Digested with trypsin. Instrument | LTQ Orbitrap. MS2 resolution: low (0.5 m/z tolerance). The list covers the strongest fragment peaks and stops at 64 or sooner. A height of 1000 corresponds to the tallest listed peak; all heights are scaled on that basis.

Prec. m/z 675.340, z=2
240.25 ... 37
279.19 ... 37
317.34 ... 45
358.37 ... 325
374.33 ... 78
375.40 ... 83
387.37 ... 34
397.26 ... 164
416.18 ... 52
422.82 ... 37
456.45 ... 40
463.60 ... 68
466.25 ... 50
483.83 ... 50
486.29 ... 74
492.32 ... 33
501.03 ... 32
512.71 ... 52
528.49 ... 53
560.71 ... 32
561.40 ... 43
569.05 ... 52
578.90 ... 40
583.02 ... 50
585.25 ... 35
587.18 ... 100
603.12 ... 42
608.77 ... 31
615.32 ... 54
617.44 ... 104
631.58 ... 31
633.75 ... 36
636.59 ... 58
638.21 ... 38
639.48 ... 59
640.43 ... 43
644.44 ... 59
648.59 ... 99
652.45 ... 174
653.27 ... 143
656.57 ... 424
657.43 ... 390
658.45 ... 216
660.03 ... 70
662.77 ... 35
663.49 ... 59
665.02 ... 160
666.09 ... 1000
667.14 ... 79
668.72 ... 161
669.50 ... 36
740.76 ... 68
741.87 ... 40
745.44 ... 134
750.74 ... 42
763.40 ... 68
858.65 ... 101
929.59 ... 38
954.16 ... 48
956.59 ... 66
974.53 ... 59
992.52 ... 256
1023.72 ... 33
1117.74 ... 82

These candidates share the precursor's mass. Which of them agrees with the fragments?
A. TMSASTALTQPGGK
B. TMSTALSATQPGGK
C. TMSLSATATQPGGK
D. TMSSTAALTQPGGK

Choice B (TMSTALSATQPGGK).

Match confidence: 0.99
Ion assignments:
358.37,y4+
486.29,y5+
492.32,b5+
587.18,y6+ or b6-H2O+
658.45,y7+
666.09,parent-H2O++
745.44,y8+
763.40,b8+
858.65,y9+
929.59,y10+
974.53,b10-H2O+
992.52,b10+
1117.74,y12+